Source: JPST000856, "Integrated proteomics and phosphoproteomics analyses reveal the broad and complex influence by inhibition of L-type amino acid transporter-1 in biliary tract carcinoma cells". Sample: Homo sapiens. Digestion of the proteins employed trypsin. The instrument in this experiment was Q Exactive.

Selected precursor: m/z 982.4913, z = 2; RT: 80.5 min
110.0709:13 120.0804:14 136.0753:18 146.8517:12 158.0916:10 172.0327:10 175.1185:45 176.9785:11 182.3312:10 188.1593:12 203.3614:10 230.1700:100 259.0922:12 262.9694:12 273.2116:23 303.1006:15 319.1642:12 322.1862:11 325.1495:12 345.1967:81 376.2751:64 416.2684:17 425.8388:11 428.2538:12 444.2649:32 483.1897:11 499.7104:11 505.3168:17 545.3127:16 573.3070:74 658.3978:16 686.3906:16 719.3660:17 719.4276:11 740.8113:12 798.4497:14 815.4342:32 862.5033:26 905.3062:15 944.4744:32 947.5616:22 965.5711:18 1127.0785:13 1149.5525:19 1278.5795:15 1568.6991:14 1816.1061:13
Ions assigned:
| m/z | ion |
|---|---|
| 230.1700 | intact tag |
| 259.0922 | int. EE |
| 345.1967 | b1+ |
| 376.2751 | y1+ |
| 416.2684 | a2+ |
| 444.2649 | b2+ |
| 505.3168 | y2+ |
| 545.3127 | a3+ |
| 573.3070 | b3+ |
| 658.3978 | a4+ |
| 686.3906 | b4+ |
| 815.4342 | b5+ |
| 944.4744 | b6+ |
| 1149.5525 | y8+ |
| 1278.5795 | y9+ |
Hits:
1. (tmt)-DVEIEEAGEEEEK(tmt), very high
PTMs: a TMT 6/10/11-plex tag on the N-terminus and a TMT 6/10/11-plex tag on K13; Chemical formula: C77[13C]8H136N16[15N]2O34; Precursor mass error: +0.3 ppm; Bond coverage: 8 of 12; Protein match: Pinin (PNN, Q9H307); Taxon: Homo sapiens; Observed mass: 1962.968 Da; Termini: one end was not made by the enzyme